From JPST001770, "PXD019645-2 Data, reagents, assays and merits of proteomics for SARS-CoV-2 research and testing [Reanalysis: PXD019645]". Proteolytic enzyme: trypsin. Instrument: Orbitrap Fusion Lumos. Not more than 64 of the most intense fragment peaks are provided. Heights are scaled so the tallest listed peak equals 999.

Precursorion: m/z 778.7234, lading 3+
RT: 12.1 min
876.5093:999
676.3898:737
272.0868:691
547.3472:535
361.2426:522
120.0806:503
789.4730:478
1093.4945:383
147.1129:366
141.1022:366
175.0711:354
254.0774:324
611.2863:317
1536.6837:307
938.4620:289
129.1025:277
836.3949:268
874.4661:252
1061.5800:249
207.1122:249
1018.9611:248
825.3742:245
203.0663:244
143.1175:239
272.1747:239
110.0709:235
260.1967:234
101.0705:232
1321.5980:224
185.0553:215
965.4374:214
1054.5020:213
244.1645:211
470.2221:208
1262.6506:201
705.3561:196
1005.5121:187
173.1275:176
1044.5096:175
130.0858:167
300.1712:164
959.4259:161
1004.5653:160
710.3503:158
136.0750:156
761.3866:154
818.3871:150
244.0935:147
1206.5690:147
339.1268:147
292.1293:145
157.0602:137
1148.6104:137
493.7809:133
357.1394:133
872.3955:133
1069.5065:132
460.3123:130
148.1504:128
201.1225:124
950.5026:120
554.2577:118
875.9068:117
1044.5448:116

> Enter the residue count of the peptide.
Length: 22 residues.

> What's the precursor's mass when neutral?
Subtract 1.00728 from the m/z and multiply the result by 3: 2333.148 Da.

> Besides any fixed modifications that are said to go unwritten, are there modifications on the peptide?
Nope.

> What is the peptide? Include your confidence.
1. DSSFGLQHSLNSGQSLESVTLK - confident, 99%

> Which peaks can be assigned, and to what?
imm Q	101.0705
imm H	110.0709
imm F	120.0806
y(1)-H2O	129.1025
y(1)-NH3	130.0858
y(1)	147.1129
int. SL-CO	173.1275
a(2)	175.0711
b(2)-H2O	185.0553
int. SL	201.1225
b(2)	203.0663
y(2)	260.1967
b(3)-H2O	272.0868
int. SFG	292.1293
y(3)	361.2426
y(4)	460.3123
y(9)-H2O²⁺	493.7809
y(5)	547.3472
y(6)	676.3898
y(7)	789.4730
b(8)	872.3955
y(8)	876.5093
b(9)	959.4259
y(9)	1004.5653
y(10)-NH3	1044.5448
b(10)-H2O	1054.5020
y(10)	1061.5800
y(11)	1148.6104
y(12)	1262.6506